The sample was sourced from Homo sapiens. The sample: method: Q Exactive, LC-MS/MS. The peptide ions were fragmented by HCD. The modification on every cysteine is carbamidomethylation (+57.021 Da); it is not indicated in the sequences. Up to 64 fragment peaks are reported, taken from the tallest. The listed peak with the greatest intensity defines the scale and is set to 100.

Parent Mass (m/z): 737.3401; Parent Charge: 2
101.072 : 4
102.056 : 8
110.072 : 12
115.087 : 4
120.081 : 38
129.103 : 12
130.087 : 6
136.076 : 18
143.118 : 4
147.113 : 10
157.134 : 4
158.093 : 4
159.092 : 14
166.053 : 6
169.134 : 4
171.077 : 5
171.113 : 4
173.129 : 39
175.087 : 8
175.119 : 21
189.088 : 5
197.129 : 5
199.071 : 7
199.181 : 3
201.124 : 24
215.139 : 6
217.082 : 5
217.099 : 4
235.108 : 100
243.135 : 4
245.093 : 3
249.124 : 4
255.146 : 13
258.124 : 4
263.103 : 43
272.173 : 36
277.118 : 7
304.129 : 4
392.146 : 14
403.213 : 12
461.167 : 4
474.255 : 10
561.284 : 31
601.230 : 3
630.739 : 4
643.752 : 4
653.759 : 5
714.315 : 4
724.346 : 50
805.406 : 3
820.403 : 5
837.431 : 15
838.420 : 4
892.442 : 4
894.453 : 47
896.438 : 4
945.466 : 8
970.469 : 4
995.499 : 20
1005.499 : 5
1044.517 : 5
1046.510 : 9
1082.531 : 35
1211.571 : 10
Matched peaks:
102.056,E immonium
120.081,F immonium
136.076,Y immonium
143.118,GL-CO internal
158.093,y1-NH3
171.077,ST-H2O internal
171.113,GL internal
175.119,y1
189.088,ST internal
199.071,ES-H2O internal
217.082,ES internal
235.108,a2
245.093,b2-H2O
249.124,FE-CO internal
255.146,y2-NH3
263.103,b2
272.173,y2
277.118,FE internal
392.146,b3
403.213,y3
461.167,b4-H2O
474.255,y4
561.284,y5
724.346,y6
820.403,y7-NH3
837.431,y7
894.453,y8
995.499,y9
1082.531,y10
1211.571,y11
Hits:
* DFESTGLYSAMPR, probability 0.99
Formula: C64H96N16O22S; Backbone bonds with an ion: 11 of 12; Protein match: Glycine amidinotransferase, mitochondrial (GATM, P50440); Protein positions: 157-169; Taxon: Homo sapiens; Order taken from the database: D1-F2